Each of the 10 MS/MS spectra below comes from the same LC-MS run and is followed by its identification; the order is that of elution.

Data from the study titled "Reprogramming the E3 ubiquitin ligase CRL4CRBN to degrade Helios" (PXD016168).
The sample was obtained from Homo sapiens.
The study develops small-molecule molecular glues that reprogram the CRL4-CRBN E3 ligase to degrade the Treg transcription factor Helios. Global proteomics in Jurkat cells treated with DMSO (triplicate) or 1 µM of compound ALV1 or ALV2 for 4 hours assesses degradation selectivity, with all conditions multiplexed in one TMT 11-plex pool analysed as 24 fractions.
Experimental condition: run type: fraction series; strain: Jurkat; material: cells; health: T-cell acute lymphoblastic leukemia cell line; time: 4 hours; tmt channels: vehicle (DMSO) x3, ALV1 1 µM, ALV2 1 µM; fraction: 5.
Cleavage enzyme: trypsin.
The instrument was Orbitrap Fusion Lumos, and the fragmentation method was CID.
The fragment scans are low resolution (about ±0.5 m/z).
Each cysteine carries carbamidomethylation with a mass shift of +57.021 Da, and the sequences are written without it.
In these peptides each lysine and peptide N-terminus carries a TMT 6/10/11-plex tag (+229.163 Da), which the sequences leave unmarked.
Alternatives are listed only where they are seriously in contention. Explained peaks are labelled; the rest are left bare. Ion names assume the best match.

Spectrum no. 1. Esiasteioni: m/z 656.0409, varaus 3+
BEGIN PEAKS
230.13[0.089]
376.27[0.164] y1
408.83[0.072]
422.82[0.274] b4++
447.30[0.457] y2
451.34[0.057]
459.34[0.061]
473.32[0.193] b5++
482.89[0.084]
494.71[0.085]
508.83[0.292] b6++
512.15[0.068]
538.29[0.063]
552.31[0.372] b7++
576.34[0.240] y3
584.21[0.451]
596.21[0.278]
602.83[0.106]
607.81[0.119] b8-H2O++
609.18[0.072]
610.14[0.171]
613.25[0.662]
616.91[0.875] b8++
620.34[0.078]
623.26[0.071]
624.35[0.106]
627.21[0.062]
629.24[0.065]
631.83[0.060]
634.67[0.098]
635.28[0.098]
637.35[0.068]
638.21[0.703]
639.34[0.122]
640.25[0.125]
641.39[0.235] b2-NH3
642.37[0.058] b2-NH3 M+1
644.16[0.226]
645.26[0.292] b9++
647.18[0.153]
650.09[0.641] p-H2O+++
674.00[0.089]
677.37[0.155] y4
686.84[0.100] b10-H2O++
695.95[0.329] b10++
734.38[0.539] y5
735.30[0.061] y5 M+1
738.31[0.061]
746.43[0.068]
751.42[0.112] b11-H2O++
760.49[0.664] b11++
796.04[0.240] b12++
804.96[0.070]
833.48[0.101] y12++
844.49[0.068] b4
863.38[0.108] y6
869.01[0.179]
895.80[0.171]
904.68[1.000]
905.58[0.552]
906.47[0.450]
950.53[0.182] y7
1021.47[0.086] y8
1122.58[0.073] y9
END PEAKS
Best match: AKGETASEGTEAK
Probability: 0.99
Mass error: +1.1 ppm | Explained intensity: 50% | Protein: WD repeat and HMG-box DNA-binding protein 1 (WDHD1, O75717)

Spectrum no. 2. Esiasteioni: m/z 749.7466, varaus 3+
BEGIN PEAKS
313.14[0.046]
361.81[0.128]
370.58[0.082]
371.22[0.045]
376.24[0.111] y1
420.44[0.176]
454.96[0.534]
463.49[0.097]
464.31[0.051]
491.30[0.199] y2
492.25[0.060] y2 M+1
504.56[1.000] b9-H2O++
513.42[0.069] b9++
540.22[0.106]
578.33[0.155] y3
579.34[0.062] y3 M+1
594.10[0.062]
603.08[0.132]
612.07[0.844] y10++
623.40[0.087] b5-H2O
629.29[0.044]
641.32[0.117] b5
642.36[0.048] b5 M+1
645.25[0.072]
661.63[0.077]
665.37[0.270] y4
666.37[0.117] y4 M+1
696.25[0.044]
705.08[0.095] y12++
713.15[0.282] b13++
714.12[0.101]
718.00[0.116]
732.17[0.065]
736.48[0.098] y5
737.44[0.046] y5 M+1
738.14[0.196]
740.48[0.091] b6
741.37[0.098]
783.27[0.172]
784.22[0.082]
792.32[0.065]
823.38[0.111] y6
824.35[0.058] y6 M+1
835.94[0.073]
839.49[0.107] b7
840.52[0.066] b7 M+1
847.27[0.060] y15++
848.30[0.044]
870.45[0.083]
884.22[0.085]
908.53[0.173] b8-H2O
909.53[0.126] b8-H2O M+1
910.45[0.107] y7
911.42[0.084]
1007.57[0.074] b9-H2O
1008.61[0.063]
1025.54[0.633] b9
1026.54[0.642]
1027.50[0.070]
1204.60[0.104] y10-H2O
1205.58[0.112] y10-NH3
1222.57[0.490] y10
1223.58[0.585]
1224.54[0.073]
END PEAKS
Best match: APVGSVVSVPSQSSASSDK
Probability: 0.99
Mass error: +0.9 ppm | Explained intensity: 58% | Protein: Arf-GAP domain and FG repeat-containing protein 1 (AGFG1, P52594)

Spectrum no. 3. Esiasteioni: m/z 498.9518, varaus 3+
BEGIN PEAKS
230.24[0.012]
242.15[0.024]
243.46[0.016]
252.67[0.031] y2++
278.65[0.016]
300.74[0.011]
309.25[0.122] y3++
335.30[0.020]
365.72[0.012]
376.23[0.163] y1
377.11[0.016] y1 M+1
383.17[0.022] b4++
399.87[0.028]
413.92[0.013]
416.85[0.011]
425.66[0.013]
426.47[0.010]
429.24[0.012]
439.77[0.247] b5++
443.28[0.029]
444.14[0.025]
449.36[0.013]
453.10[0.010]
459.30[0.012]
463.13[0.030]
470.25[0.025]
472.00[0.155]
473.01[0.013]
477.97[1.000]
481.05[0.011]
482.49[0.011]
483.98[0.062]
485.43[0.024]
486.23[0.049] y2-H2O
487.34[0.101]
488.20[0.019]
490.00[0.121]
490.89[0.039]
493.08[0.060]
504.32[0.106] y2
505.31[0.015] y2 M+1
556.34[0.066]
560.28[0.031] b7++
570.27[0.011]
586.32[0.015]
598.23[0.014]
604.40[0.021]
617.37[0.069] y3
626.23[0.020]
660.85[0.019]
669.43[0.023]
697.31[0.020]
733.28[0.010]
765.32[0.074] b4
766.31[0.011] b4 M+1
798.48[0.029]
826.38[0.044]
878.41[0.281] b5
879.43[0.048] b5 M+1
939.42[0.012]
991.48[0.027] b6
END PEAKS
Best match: CPDYIIQK
Probability: 0.99
Mass error: +1.2 ppm | Explained intensity: 37% | Protein: Receptor-type tyrosine-protein phosphatase C (PTPRC, P08575)

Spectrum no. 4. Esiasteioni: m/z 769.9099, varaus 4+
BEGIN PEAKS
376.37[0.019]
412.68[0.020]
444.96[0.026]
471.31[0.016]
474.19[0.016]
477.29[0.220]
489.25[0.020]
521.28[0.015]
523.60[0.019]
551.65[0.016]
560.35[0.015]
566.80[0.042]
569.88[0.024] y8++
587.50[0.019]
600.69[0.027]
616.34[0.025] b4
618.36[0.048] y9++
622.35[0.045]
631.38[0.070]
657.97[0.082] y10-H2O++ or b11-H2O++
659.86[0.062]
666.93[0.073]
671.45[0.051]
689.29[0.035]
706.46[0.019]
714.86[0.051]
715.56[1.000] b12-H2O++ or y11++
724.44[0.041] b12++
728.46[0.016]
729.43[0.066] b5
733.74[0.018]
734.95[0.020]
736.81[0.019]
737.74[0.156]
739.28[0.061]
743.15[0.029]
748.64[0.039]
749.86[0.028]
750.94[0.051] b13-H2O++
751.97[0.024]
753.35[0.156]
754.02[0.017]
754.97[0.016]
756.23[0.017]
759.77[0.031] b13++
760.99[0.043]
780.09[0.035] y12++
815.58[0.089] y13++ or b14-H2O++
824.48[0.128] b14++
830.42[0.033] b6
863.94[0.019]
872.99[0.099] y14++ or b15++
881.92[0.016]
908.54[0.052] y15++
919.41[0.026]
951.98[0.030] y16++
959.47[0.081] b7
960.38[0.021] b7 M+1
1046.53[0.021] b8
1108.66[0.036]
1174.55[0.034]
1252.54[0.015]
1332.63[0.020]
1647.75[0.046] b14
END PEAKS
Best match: GSLEITESQSADAEPPPPPKPDLSR
Probability: 0.99
Mass error: -0.8 ppm | Explained intensity: 54% | Protein: Palmitoyltransferase ZDHHC5 (ZDHHC5, Q9C0B5)

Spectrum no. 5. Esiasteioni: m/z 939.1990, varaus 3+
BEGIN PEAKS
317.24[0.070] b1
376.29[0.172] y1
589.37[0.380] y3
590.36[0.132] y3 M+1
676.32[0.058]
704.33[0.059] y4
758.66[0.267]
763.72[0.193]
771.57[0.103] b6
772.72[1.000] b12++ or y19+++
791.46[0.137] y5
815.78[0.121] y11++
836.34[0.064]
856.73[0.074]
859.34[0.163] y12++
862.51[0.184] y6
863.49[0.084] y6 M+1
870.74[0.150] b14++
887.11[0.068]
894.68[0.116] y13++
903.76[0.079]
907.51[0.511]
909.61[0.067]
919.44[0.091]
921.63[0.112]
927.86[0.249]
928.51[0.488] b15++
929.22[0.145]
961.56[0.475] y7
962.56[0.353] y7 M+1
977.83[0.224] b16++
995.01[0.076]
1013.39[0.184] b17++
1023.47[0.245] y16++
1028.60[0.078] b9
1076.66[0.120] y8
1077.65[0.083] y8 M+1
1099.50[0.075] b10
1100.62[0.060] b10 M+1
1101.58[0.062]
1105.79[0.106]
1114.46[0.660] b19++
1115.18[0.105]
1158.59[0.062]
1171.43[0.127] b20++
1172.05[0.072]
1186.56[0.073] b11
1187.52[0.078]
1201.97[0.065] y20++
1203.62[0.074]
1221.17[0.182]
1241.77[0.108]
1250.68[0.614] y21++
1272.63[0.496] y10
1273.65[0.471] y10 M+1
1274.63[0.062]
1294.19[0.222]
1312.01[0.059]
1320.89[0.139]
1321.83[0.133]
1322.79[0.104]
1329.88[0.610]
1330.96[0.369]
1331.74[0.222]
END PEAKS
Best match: SPSNGVGSLASKPVDVASDNVK
Probability: 0.99
Mass error: +2.0 ppm | Explained intensity: 62% | Protein: Trimeric intracellular cation channel type B (TMEM38B, Q9NVV0)

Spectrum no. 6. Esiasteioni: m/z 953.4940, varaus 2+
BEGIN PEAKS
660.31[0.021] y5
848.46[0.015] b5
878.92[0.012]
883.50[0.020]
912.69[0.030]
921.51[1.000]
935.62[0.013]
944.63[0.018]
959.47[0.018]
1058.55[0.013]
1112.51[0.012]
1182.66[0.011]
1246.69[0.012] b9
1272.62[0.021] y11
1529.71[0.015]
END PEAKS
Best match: M[+15.9949]QETLVGLELENER
Probability: 0.90
Mass error: +1.0 ppm | Explained intensity: 6% | Protein: Mitotic spindle assembly checkpoint protein MAD1 (MAD1L1, Q9Y6D9)

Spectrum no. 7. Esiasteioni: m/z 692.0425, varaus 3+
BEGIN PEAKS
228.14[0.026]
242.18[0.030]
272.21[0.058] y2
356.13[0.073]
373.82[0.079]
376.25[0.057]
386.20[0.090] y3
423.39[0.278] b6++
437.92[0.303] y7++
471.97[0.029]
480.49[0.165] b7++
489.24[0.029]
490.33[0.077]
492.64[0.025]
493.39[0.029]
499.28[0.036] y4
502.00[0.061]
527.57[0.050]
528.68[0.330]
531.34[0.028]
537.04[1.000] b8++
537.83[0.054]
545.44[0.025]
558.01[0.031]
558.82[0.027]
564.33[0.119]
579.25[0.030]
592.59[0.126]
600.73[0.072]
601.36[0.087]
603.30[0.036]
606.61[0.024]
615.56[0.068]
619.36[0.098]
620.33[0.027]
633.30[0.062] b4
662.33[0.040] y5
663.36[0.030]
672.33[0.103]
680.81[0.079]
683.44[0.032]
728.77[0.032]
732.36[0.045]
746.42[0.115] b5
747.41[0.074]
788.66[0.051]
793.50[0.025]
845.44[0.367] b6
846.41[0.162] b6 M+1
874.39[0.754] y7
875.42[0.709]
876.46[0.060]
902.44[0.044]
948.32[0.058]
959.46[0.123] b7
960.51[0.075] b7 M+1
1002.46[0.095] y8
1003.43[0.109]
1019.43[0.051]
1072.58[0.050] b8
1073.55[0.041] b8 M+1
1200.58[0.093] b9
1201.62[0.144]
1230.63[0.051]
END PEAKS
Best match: STSQLVNLQPDYINPR
Probability: 0.99
Mass error: -0.0 ppm | Explained intensity: 53% | Protein: Constitutive coactivator of peroxisome proliferator-activated receptor gamma (FAM120B, Q96EK7)

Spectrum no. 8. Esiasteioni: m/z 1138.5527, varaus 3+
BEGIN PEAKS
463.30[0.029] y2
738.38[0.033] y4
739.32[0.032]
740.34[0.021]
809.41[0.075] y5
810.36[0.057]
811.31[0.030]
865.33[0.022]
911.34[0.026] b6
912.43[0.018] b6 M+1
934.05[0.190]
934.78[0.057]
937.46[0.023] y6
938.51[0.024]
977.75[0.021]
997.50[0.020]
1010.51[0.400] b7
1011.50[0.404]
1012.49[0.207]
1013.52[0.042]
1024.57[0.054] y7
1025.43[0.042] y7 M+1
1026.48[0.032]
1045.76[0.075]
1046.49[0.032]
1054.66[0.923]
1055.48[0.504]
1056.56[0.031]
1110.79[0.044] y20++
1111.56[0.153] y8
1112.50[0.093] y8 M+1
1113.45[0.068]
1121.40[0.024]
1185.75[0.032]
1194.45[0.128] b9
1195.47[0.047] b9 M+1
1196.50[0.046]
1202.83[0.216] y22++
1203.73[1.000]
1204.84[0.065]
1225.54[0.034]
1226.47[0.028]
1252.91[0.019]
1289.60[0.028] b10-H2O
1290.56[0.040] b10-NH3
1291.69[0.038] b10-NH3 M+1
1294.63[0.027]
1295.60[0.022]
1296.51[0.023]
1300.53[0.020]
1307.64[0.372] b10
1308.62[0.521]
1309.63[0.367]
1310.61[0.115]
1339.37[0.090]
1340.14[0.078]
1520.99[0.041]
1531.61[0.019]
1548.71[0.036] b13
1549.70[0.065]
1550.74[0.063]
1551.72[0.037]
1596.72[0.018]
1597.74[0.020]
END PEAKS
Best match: TSTYDNVPSLPGSPGEEASALSSQACDSK
Probability: 0.90
Mass error: +0.5 ppm | Explained intensity: 25% | Protein: Rho GTPase-activating protein 25 (ARHGAP25, P42331)

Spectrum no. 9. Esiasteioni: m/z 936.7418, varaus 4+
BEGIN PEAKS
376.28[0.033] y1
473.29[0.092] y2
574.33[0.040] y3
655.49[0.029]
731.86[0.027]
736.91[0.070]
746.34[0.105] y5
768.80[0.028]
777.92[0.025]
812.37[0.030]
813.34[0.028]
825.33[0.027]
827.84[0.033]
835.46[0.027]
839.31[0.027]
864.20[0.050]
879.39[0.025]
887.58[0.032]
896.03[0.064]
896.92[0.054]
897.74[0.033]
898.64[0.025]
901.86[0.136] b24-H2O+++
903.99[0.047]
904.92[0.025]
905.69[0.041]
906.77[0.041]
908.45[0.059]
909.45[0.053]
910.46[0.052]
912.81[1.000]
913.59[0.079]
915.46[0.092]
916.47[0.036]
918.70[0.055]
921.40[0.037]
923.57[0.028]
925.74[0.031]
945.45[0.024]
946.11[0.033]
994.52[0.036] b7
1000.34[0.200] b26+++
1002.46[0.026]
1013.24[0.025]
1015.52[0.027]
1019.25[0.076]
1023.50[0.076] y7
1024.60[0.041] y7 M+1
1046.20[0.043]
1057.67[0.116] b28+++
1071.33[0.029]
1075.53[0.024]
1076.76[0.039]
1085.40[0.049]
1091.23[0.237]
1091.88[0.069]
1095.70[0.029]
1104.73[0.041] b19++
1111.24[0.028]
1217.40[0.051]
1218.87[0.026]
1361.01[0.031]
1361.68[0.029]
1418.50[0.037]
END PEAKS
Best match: RPSAEHSLSIGSLLDISNTPESSINYGDTPK
Probability: 0.90
Mass error: -1.0 ppm | Explained intensity: 22% | Protein: Protein ECT2 (ECT2, Q9H8V3)

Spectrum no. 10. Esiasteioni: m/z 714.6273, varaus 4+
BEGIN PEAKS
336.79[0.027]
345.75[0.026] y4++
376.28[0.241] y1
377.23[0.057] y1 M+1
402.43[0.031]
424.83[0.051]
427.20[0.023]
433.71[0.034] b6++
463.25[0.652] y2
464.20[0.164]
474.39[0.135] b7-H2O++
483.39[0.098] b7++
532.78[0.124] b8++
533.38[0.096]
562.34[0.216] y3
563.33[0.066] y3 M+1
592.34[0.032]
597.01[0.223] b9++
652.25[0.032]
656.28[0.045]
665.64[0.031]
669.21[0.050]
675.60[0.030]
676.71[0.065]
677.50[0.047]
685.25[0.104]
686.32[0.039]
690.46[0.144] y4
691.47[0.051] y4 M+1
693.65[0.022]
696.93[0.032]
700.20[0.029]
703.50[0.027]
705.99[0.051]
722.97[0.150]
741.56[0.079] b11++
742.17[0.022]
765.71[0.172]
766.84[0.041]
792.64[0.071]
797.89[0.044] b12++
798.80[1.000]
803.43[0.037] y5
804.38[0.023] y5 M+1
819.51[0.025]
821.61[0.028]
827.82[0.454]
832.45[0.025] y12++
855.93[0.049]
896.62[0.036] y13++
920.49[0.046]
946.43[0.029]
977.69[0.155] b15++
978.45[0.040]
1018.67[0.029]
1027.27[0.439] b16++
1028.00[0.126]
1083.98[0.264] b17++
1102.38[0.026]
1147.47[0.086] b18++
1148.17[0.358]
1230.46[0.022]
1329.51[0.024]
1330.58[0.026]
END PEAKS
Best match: HPSVESVVQCEIDEDVIQVSK
Probability: 0.99
Mass error: +0.4 ppm | Explained intensity: 46% | Protein: Spermidine synthase (SRM, P19623)